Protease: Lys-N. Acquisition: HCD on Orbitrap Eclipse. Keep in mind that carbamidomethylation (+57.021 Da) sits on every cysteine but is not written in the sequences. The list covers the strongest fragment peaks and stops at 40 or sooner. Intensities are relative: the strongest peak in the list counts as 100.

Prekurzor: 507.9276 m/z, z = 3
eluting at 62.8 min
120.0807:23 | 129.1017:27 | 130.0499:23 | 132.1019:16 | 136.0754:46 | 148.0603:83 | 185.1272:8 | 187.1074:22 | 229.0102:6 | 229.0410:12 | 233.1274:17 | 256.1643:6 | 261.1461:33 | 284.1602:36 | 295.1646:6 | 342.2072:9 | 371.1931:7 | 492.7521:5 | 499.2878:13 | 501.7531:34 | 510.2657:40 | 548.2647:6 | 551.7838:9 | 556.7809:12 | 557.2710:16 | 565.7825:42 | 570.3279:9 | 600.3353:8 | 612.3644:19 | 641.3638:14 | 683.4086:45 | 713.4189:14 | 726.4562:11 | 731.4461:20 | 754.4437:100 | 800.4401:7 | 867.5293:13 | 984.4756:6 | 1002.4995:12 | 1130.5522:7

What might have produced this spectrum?
#1 KRWELSSDQPYL (99%)

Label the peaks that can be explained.
immonium Y (136.0754); b9²⁺ (565.7825); b8²⁺ (501.7531); b9-NH3²⁺ (557.2710); y1 (132.1019); b9-H2O²⁺ (556.7809); b8 (1002.4995); b6 (800.4401); b9 (1130.5522); y2 (295.1646); b8-H2O²⁺ (492.7521)

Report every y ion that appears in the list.
y1 and y2.

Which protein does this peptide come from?
NADH dehydrogenase [ubiquinone] 1 alpha subcomplex subunit 7 (NDUFA7, O95182), residues 102 to 113.

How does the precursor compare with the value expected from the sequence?
The error is -0.9 ppm relative to the theoretical m/z of 507.9281.